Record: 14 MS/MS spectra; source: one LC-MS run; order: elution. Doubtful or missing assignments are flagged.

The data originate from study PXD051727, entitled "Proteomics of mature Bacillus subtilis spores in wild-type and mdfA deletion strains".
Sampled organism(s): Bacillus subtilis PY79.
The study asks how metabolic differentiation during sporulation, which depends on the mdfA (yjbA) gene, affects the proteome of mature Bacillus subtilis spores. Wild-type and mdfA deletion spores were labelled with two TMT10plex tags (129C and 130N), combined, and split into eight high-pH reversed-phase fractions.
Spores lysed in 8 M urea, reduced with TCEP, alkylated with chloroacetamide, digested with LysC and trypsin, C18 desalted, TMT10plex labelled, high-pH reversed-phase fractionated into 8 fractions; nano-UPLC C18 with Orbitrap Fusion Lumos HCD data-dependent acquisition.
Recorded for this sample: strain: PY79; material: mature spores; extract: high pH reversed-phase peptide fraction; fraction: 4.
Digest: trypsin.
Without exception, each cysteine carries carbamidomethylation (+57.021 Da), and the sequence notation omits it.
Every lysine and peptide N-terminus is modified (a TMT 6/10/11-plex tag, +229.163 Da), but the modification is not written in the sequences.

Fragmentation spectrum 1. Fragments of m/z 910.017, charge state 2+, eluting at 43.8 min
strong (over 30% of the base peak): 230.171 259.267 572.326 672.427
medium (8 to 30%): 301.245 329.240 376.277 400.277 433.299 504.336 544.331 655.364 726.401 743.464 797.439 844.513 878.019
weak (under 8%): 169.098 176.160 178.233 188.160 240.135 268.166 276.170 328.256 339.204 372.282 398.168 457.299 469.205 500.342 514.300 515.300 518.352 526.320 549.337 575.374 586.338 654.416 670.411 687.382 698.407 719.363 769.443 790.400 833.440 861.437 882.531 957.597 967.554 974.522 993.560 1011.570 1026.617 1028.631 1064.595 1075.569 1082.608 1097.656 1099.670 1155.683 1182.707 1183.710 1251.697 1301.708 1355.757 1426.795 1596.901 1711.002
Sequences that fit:
1. VAGDM(ox)AAITAPAAGK picked at isotope +1 (prob. 99%)
Modifications: oxidation on M5
Protein's organism: Bacillus subtilis
Fragment ions: 672.427 y5, 230.171 cleaved tag, 572.326 b4, 797.439 b7-CH4SO, 301.245 a1, 329.240 b1, 743.464 y6, 433.299 y2, 726.401 b6-CH4SO, 844.513 y7, 504.336 y3, 400.277 b2, 544.331 a4, 376.277 y1, 655.364 b5-CH4SO, 1011.570 b9-CH4SO, 719.363 b5, 861.437 b7, 1028.631 y9, 457.299 b3, 957.597 y8, 790.400 b6, 1082.608 b10-CH4SO, 1099.670 y10, 575.374 y4, 372.282 a2, 1183.710 y11-CH4SO iso1, 974.522 b8, 1182.707 y11-CH4SO, 169.098 int. AP, 1075.569 b9, 833.440 a7, 240.135 int. APA

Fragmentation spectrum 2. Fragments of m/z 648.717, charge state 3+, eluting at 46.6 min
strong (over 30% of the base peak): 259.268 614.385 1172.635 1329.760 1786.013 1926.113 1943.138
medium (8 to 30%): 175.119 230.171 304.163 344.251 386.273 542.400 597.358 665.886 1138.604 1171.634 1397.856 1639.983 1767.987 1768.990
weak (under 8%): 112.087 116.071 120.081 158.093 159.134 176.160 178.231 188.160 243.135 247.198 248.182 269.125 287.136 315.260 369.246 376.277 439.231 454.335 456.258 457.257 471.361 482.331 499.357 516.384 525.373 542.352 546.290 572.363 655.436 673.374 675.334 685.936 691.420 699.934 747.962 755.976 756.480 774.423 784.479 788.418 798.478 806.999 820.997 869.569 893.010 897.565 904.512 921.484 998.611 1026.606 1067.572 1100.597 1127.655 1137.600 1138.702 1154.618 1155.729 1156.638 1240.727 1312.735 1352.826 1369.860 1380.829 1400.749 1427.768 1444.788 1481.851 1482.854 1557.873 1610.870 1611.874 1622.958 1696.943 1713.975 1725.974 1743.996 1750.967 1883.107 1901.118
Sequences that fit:
1. RIDPSKLELEER picked at isotope +1 (prob. 99%)
Modifications: only the fixed ones
Protein's organism: Bacillus subtilis
Fragment ions: 614.385 b3, 1943.138 parent, 1329.760 y9, 304.163 y2, 597.358 b3-NH3, 230.171 cleaved tag, 175.119 y1, 1397.856 b8, 386.273 b1, 1639.983 b10, 546.290 y4, 784.479 int. PSKLE, 1312.735 y9-NH3, 1380.829 b8-NH3, 756.480 b9^2+ iso1, 1369.860 a8, 1622.958 b10-NH3, 897.565 int. PSKLEL, 1155.729 b6, 158.093 y1-NH3, 788.418 y6, 1138.702 b6-NH3, 499.357 b2, 287.136 y2-NH3, 542.352 int. PSK, 655.436 int. PSKL, 1557.873 y11, 112.087 immonium R-NH3, 675.334 y5, 482.331 b2-NH3, 755.976 b9^2+, 471.361 a2, 1444.788 y10, 1427.768 y10-NH3

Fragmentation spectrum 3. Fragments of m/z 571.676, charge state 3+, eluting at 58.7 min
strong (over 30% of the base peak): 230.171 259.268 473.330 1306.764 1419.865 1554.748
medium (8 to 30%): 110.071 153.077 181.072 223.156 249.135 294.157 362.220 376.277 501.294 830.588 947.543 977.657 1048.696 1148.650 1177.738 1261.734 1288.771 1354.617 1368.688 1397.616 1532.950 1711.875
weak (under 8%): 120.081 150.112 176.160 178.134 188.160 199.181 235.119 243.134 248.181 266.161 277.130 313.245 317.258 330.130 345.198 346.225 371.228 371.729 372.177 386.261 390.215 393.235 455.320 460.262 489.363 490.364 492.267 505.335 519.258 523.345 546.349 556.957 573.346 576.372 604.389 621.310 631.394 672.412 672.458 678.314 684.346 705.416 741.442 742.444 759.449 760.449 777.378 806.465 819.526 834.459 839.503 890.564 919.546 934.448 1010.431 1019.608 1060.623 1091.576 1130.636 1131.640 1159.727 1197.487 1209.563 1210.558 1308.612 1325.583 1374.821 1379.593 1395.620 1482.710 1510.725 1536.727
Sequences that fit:
1. TEIVSLPHDIK picked at isotope +3 (prob. 65%)
Fragment ions: 230.171 cleaved tag, 110.071 immonium H, 362.220 y4-H2O^2+, 376.277 y1, 604.389 y3, 742.444 y4 iso1, 760.449 b5 iso1, 573.346 b3, 460.262 b2, 489.363 y2, 741.442 y4, 759.449 b5, 371.729 y4^2+ iso1, 371.228 y4^2+, 672.412 b4

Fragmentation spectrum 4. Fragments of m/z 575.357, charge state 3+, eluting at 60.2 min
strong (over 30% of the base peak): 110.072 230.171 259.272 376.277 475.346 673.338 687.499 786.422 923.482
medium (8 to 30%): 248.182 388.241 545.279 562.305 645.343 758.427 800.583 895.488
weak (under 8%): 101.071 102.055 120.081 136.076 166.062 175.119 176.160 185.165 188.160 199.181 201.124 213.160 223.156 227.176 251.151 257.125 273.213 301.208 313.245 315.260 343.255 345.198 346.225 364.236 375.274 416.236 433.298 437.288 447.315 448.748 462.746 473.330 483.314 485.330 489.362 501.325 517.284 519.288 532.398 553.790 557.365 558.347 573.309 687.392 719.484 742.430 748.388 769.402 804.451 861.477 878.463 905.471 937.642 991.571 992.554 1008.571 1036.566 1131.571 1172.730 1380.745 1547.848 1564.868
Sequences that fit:
1. DAEQLHIIVVK picked at isotope +1 (prob. 99%)
Modifications: only the fixed ones
Protein's organism: Bacillus subtilis
Fragment ions: 673.338 b4, 786.422 b5, 110.072 immonium H, 687.499 y4, 923.482 b6, 376.277 y1, 475.346 y2, 230.171 cleaved tag, 895.488 a6, 545.279 b3, 758.427 a5, 800.583 y5, 645.343 a4, 388.241 a2, 223.156 int. LH-CO, 416.236 b2, 1036.566 b7, 251.151 int. LH, 345.198 b1, 517.284 a3, 227.176 int. II, 199.181 int. II-CO, 1008.571 a7, 937.642 y6, 101.071 immonium Q, 769.402 b5-NH3, 364.236 int. LHI, 185.165 int. IV-CO, 905.471 b6-H2O, 213.160 int. IV, 102.055 immonium E

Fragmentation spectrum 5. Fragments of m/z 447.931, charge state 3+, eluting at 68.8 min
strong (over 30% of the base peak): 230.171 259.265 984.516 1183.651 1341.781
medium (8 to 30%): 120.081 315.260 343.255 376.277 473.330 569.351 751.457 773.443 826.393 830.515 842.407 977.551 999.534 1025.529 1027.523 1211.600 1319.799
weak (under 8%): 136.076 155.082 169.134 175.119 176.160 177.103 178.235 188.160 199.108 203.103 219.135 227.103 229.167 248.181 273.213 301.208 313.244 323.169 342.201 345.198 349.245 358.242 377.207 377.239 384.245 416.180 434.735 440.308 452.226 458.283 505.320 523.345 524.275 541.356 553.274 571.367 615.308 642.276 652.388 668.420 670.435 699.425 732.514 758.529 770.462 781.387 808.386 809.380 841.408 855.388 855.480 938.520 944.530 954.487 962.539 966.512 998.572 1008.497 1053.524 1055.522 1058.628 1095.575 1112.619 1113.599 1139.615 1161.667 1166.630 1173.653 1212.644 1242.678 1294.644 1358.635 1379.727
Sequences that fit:
1. LPEVFEK, carrying a sodium ion in place of a proton (+21.982 Da) at an undetermined site (prob. 90%)
Protein's organism: Bacillus subtilis
Fragment ions: 230.171 cleaved tag, 1341.781 parent, 773.443 y4, 376.277 y1, 999.534 y6, 343.255 b1, 120.081 immonium F, 315.260 a1, 569.351 b3, 541.356 a3, 668.420 b4, 938.520 a6, 440.308 b2, 966.512 b6

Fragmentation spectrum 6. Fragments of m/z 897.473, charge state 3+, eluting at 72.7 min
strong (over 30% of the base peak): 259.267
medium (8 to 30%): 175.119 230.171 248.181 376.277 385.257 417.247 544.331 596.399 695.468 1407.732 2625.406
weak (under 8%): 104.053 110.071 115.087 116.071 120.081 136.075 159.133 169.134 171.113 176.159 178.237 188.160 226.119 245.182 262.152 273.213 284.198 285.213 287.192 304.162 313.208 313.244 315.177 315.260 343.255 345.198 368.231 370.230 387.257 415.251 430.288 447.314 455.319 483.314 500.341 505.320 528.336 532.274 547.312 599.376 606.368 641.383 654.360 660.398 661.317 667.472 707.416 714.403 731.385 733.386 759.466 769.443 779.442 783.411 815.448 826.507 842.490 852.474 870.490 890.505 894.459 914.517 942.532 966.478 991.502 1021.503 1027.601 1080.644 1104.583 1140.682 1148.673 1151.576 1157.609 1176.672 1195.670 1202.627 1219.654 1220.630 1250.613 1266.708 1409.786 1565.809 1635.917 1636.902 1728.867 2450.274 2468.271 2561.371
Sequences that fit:
1. M(ox)GLLVMAYGTPYKEEDIER picked at isotope +1 (prob. 90%)
Modifications: oxidation on M1
Protein's organism: Bacillus subtilis
Fragment ions: 230.171 cleaved tag, 1407.732 y9, 596.399 b4-CH4SO, 175.119 y1, 695.468 b5-CH4SO, 417.247 y3, 483.314 b3-CH4SO, 826.507 b6-CH4SO, 136.075 immonium Y, 759.466 b5, 660.398 b4, 661.317 y5, 370.230 b2-CH4SO, 532.274 y4, 1728.867 y12, 1565.809 y11, 547.312 b3, 890.505 b6, 783.411 y11^2+, 104.053 immonium M, 304.162 y2

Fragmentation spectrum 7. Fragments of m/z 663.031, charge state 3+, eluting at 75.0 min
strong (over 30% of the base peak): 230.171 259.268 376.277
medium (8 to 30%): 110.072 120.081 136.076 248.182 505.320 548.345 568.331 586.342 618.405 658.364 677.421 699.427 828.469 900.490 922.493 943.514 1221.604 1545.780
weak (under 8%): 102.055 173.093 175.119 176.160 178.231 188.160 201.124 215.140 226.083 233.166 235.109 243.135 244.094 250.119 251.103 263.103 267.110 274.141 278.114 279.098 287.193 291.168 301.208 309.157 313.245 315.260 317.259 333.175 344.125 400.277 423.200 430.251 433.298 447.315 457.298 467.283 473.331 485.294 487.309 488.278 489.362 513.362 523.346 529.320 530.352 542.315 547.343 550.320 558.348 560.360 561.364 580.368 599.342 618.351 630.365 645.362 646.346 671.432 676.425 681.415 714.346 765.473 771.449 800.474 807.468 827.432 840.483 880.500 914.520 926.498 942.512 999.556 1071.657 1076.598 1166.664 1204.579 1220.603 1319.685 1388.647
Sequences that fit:
1. GPTTLENYDFLEK picked at isotope +2 (prob. 99%)
Modifications: only the fixed ones
Protein's organism: Bacillus subtilis
Fragment ions: 230.171 cleaved tag, 376.277 y1, 505.320 y2, 586.342 b4, 136.076 immonium Y, 120.081 immonium F, 828.469 b6, 699.427 b5, 618.405 y3, 943.514 b7 iso1, 1221.604 b9 iso1, 568.331 b4-H2O, 765.473 y4, 880.500 y5, 671.432 a5, 942.512 b7, 558.348 a4, 487.309 y2-H2O, 485.294 b3, 800.474 a6, 102.055 immonium E, 287.193 b1, 1220.603 b9, 467.283 b3-H2O, 681.415 b5-H2O, 914.520 a7, 457.298 a3

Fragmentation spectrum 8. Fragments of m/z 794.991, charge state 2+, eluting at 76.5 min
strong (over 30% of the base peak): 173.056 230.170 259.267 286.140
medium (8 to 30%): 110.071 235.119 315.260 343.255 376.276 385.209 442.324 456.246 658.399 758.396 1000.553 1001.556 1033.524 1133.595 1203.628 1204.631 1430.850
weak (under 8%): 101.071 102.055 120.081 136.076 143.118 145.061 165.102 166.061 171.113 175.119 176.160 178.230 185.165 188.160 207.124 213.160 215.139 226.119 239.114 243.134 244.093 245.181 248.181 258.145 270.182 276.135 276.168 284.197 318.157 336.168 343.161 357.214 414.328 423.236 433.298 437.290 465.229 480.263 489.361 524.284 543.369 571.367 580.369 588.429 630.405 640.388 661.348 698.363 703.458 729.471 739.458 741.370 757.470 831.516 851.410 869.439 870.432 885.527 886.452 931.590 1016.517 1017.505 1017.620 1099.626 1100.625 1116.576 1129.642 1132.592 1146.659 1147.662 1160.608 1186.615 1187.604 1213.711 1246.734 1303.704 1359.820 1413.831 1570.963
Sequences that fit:
1. LVESVQDVLK picked at isotope +1 (prob. 99%)
Modifications: only the fixed ones
Protein's organism: Bacillus subtilis
Fragment ions: 230.170 cleaved tag, 376.276 y1, 343.255 b1, 315.260 a1, 658.399 b4, 1001.556 b7 iso1, 1000.553 b7, 442.324 b2, 571.367 b3, 489.361 y2, 588.429 y3, 102.055 immonium E, 1100.625 b8 iso1, 703.458 y4, 831.516 y5, 757.470 b5, 1147.662 y8 iso1, 729.471 a5, 885.527 b6, 101.071 immonium Q, 414.328 a2, 1017.620 y7, 1146.659 y8, 543.369 a3, 630.405 a4, 640.388 b4-H2O, 1129.642 y8-NH3, 1099.626 b8, 739.458 b5-H2O

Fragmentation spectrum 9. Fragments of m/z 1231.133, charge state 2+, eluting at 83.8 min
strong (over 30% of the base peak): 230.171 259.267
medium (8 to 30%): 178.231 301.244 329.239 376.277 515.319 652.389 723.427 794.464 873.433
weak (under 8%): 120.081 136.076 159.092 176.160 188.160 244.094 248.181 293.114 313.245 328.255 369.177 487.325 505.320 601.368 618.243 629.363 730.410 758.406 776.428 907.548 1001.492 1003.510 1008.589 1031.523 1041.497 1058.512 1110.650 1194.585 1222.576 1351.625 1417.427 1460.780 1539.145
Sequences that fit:
1. VWNEDQGYETTLAAFEK picked at isotope +2 (prob. 99%)
Modifications: only the fixed ones
Protein's organism: Bacillus subtilis
Fragment ions: 230.171 cleaved tag, 329.239 b1, 301.244 a1, 376.277 y1, 873.433 b5, 723.427 y4, 652.389 y3, 794.464 y5, 515.319 b2, 505.320 y2, 629.363 b3, 1001.492 b6, 758.406 b4, 1058.512 b7, 730.410 a4, 907.548 y6, 1008.589 y7, 601.368 a3, 136.076 immonium Y, 487.325 a2, 159.092 immonium W, 244.094 int. NE, 293.114 int. YE, 120.081 immonium F

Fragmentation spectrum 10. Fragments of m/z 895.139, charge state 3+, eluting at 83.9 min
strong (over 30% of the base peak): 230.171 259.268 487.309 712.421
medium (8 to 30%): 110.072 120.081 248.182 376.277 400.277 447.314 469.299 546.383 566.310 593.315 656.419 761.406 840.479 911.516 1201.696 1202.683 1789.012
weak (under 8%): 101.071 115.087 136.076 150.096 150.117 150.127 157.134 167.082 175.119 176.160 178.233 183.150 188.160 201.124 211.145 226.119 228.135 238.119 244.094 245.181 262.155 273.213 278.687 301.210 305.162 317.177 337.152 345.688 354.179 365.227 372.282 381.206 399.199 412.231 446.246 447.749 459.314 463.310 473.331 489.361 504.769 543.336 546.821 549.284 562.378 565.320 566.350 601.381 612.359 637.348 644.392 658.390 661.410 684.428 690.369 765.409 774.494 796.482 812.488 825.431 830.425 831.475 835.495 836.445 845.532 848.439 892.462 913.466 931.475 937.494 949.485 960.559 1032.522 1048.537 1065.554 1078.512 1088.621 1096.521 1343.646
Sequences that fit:
1. SEFPASTM(ox)IASGGLQDALDVAK picked at isotope +1 (prob. 99%)
Modifications: oxidation on M8
Protein's organism: Bacillus subtilis
Fragment ions: 230.171 cleaved tag, 376.277 y1, 447.314 y2, 1201.696 y9, 593.315 b3, 761.406 b5, 546.383 y3, 120.081 immonium F, 1096.521 b8, 661.410 y4, 446.246 b2, 774.494 y5, 848.439 b6, 1032.522 b8-CH4SO, 931.475 b7-H2O, 101.071 immonium Q, 845.532 y6, 949.485 b7, 960.559 y7, 1078.512 b8-H2O, 565.320 a3, 1088.621 y8, 830.425 b6-H2O, 228.135 int. GGL, 690.369 b4

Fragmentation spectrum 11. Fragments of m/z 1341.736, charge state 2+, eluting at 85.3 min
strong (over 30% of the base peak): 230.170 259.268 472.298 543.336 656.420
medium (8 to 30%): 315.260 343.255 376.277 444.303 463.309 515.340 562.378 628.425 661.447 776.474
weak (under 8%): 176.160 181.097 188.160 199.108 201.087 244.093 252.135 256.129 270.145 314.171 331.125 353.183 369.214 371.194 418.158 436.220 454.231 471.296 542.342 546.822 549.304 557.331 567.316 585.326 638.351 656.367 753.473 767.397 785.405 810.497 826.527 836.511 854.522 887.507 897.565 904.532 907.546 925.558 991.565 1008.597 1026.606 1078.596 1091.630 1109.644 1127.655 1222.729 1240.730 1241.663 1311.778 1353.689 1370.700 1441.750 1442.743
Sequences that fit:
1. LEALPTATTLAEYSSQDVVSK picked at isotope +1 (prob. 99%)
Modifications: only the fixed ones
Protein's organism: Bacillus subtilis
Fragment ions: 543.336 b3, 472.298 b2, 656.420 b4, 230.170 cleaved tag, 463.309 y2, 515.340 a3, 628.425 a4, 343.255 b1, 661.447 y4, 562.378 y3, 376.277 y1, 444.303 a2, 315.260 a1, 776.474 y5, 1109.644 b9-H2O, 1078.596 y8, 854.522 b6, 991.565 y7, 925.558 b7, 1241.663 y9, 907.546 b7-H2O, 1026.606 b8, 904.532 y6, 1222.729 b10-H2O, 1370.700 y10, 753.473 b5, 1008.597 b8-H2O, 1127.655 b9, 252.135 int. PTA-H2O, 270.145 int. PTA, 371.194 int. PTAT, 1442.743 y11 iso1, 1441.750 y11, 836.511 b6-H2O, 585.326 int. PTATTL, 181.097 int. PT-H2O, 418.158 int. SSQD, 897.565 a7, 826.527 a6, 1311.778 b11, 887.507 y6-NH3, 199.108 int. PT, 314.171 int. EAL, 244.093 int. QD, 331.125 int. SQD, 1240.730 b10, 201.087 int. EA, 1353.689 y10-NH3

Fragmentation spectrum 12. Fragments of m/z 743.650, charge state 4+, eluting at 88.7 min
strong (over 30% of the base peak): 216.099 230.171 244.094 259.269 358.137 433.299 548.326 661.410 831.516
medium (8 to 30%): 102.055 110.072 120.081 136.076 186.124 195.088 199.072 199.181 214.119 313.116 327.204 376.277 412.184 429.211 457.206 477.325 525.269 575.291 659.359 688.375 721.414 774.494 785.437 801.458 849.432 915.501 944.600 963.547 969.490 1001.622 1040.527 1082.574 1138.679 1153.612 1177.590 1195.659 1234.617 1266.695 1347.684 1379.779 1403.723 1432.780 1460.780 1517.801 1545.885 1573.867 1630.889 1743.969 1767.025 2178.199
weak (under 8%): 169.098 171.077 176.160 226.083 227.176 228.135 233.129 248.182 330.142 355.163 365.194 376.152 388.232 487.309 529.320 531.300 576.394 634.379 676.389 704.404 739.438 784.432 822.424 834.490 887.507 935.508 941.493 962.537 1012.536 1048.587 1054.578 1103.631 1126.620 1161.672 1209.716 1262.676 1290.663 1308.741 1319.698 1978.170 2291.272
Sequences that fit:
1. SVAFSLQYVNPEQTLTEEEVTK picked at isotope +1 (prob. 65%)
2. SVAFSLQ(deam)YVNPEQTLTEEEVTK (prob. 20%)
Either deamidation, or the instrument picked a heavier isotope.
Protein's organism: Bacillus subtilis
Fragment ions for the first candidate: 230.171 cleaved tag, 376.277 y1, 1517.801 y11-H2O, 136.076 immonium Y, 477.325 y2, 721.414 b5, 120.081 immonium F, 102.055 immonium E, 576.394 y3, 487.309 b3, 634.379 b4, 834.490 b6

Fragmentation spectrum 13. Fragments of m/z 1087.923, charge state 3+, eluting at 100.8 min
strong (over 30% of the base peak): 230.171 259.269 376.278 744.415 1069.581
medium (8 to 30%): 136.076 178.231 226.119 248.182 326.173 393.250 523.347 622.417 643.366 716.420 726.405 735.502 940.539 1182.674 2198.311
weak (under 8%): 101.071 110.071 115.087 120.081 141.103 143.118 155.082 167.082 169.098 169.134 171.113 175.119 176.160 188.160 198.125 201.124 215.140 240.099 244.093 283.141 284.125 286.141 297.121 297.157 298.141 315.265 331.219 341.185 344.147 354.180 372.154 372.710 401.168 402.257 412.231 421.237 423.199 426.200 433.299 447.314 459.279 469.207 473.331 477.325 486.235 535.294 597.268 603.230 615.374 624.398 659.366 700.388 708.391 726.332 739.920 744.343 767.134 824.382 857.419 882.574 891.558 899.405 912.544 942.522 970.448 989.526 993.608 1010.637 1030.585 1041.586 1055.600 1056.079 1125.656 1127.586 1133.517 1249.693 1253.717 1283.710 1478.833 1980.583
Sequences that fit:
1. TAGPSTPVEITGLN(deam)DVPQAGDQFLVFK picked at isotope +1 (prob. 60%)
2. TAGPSTPVEITGLNDVPQAGDQFLVFK picked at isotope +2 (prob. 30%)
Either deamidation, or the instrument picked a heavier isotope.
Protein's organism: Bacillus subtilis
Fragment ions for the first candidate: 744.415 b6, 230.171 cleaved tag, 1069.581 b9, 376.278 y1, 523.347 y2, 940.539 b8, 726.405 b6-H2O, 326.173 int. PVE, 622.417 y3, 226.119 int. AGP, 1182.674 b10, 716.420 a6, 735.502 y4, 643.366 b5, 459.279 b3, 882.574 y5, 1478.833 y11, 120.081 immonium F, 469.207 int. PQAGD, 1253.717 y9, 912.544 a8, 402.257 b2, 1010.637 y6, 297.157 int. PQA, 1283.710 b11, 331.219 b1, 993.608 y6-NH3, 244.093 int. AGD, 101.071 immonium Q, 1041.586 a9, 344.147 int. LN(deam)D, 354.180 int. PQAG, 1125.656 y7, 989.526 y16^2+, 597.268 int. PQAGDQ, 401.168 int. GLN(deam)D, 615.374 a5, 739.920 y11^2+, 372.154 int. QAGD, 286.141 int. PST

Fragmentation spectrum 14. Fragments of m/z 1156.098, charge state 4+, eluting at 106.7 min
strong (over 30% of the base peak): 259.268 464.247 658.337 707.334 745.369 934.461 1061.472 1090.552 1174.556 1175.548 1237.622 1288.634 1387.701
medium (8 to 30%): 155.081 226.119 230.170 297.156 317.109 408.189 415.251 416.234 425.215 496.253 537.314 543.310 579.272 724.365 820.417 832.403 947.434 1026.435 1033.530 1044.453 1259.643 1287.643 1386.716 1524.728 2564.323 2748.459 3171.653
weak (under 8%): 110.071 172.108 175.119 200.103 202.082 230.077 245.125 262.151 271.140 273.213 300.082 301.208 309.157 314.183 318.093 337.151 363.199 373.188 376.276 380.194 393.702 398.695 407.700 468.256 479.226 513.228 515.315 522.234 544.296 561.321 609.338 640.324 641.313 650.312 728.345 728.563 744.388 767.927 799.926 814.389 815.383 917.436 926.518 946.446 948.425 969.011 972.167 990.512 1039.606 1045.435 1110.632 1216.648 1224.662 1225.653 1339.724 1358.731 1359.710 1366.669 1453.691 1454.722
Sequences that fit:
1. ANQN(deam)SSNDLLVPGAAQAIDQM(ox)KLEIASEFGVNLGADTTSR (prob. 60%)
2. AN(deam)QNSSNDLLVPGAAQAIDQM(ox)KLEIASEFGVNLGADTTSR (prob. 30%)
3. ANQ(deam)NSSNDLLVPGAAQAIDQM(ox)KLEIASEFGVNLGADTTSR (prob. 5%)
The fragments leave the site open.
Protein's organism: Bacillus subtilis
Fragment ions for the first candidate: 1061.472 b8, 658.337 b4, 464.247 y4, 707.334 y7, 1174.556 b9, 1090.552 y11, 1237.622 y12, 745.369 b5, 934.461 y9, 226.119 int. PGA, 3171.653 y29-CH4SO, 543.310 b3, 1287.643 b10, 297.156 int. PGAA, 496.253 int. PGAAQA, 230.170 cleaved tag, 1044.453 b8-NH3, 832.403 b6, 425.215 int. PGAAQ, 1524.728 y15, 155.081 int. PG, 820.417 y8, 1259.643 a10, 579.272 y5, 415.251 b2, 1033.530 y10, 317.109 int. SND, 1386.716 b11, 271.140 int. AAQ, 175.119 y1, 1453.691 y14, 650.312 y6, 946.446 b7, 301.208 b1, 515.315 a3, 262.151 y2, 200.103 int. AQ, 814.389 b6-H2O, 1366.669 y13, 917.436 y9-NH3, 363.199 y3, 728.345 b5-NH3, 230.077 int. ND, 273.213 a1, 245.125 y2-NH3, 641.313 b4-NH3, 815.383 b6-NH3, 640.324 b4-H2O, 172.108 int. AQ-CO, 202.082 int. SN